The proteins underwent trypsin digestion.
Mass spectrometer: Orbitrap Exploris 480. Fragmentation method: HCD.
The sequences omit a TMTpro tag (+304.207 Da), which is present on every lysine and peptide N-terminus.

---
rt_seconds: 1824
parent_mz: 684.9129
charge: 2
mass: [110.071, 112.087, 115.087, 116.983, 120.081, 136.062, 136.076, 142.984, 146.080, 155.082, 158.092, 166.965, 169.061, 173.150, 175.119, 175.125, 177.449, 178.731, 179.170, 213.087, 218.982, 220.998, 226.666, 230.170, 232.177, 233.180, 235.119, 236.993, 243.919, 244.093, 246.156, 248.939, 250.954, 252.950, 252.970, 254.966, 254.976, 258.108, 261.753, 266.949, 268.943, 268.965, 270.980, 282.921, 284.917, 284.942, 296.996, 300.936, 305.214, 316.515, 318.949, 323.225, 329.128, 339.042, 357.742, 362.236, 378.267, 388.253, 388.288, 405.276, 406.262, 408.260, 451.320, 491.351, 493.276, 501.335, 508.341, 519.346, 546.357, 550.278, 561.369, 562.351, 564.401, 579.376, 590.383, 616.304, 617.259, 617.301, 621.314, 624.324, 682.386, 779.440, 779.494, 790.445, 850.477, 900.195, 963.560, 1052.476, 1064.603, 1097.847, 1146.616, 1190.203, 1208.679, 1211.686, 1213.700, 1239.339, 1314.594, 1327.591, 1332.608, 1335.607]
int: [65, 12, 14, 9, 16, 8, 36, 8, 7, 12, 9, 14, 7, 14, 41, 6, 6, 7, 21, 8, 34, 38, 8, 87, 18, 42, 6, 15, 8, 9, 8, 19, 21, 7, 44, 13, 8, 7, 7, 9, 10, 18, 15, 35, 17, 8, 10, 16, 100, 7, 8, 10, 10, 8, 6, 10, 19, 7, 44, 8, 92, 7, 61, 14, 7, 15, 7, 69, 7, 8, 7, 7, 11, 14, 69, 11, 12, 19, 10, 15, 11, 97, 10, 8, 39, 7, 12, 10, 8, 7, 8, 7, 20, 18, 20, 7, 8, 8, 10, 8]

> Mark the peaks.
[(305.214, "tag ion"), (329.128, "internal-PCQ"), (378.267, "a1"), (406.262, "b1"), (451.320, "y1"), (491.351, "a2"), (501.335, "b2-H2O"), (519.346, "b2"), (561.369, "y2-H2O"), (562.351, "y2-NH3"), (579.376, "y2"), (590.383, "b3"), (682.386, "y3"), (779.440, "y4"), (790.445, "b5"), (850.477, "y5"), (963.560, "y6")]

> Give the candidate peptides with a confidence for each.
TIAPCQK
Conf.: 0.99

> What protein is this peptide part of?
Stress-70 protein, mitochondrial (HSPA9, P38646), residues 362 to 368.

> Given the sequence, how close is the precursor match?
Calculated m/z: 684.9119; error: +1.5 ppm.